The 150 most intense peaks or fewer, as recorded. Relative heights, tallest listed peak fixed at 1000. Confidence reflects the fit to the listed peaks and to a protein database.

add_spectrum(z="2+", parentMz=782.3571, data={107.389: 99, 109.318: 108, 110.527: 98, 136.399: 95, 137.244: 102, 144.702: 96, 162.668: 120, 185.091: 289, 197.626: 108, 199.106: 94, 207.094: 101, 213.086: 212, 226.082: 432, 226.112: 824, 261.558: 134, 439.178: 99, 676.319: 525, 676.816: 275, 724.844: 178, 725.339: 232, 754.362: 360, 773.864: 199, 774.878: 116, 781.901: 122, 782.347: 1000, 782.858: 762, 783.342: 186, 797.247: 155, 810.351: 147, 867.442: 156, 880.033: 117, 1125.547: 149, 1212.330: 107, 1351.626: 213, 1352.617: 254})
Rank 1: DPPEEEIPFC(+45.99)TLK - 90%
PTMs: methylthio (MMTS) blocking on C10
Calculated monoisotopic mass: 1562.6997 Da
Precursor error: -0.0 ppm
Intensity explained: 34%
Bond coverage: 5 of 12
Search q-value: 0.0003
Species: Homo sapiens
Annotation: y11 2+ at 676.319, y6 at 754.362, a2 at 185.091, y11 2+ isotope at 676.816, y12 2+ isotope at 725.339, y11 at 1351.626, b2 at 213.086, y12 2+ at 724.844, y7 at 867.442, y9 at 1125.547, b7 at 810.351, b4 at 439.178

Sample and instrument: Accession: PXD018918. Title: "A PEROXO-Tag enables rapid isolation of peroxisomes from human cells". The sample material stems from Homo sapiens. The sample: strain: HEK293T; material: whole-cell lysate; extract: none (whole-cell digest); pool: Control-PEROXO and HA-PEROXO cells combined, high pH fractionated. The enzyme used for digestion was trypsin. Instrument | Q Exactive HF-X.